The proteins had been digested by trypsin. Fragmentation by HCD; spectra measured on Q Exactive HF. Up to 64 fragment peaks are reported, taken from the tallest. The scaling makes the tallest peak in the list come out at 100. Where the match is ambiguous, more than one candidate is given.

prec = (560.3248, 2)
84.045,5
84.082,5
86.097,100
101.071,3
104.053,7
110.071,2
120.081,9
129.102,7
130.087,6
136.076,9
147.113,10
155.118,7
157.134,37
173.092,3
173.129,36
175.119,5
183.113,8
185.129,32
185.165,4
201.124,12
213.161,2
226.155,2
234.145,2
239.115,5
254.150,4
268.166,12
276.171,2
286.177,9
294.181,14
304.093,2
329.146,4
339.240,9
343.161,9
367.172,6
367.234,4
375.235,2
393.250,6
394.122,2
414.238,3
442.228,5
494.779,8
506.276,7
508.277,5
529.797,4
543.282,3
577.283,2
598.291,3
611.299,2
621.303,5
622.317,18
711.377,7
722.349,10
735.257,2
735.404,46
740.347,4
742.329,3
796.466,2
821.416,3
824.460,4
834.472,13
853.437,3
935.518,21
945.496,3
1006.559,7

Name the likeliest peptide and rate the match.
LATVLNDVFK (prob. 0.99)

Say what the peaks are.
84.082 = K-17 immonium; 86.097 = L/I immonium; 120.081 = F immonium; 129.102 = y1-18; 130.087 = y1-17; 147.113 = y1; 157.134 = a2; 173.092 = internal AT; 173.129 = internal TV-28; 183.113 = internal TV-18; 185.129 = b2; 185.165 = internal VL-28; 201.124 = internal TV; 213.161 = internal VL; 268.166 = b3-18; 276.171 = y2-18; 286.177 = b3; 294.181 = y2; 329.146 = internal NDV; 343.161 = internal LND; 367.234 = b4-18; 393.250 = y3; 442.228 = internal VLND; 494.779 = y9-18(2+); 508.277 = y4; 622.317 = y5; 735.404 = y6; 834.472 = y7; 935.518 = y8; 1006.559 = y9

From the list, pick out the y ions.
y1, y2, y3, y4, y5, y6, y7, y8 and y9.

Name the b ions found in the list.
b2 and b3.

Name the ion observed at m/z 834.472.
Peak at m/z 834.472, assigned y7: the last 7 residues (VLNDVFK), charge 1+.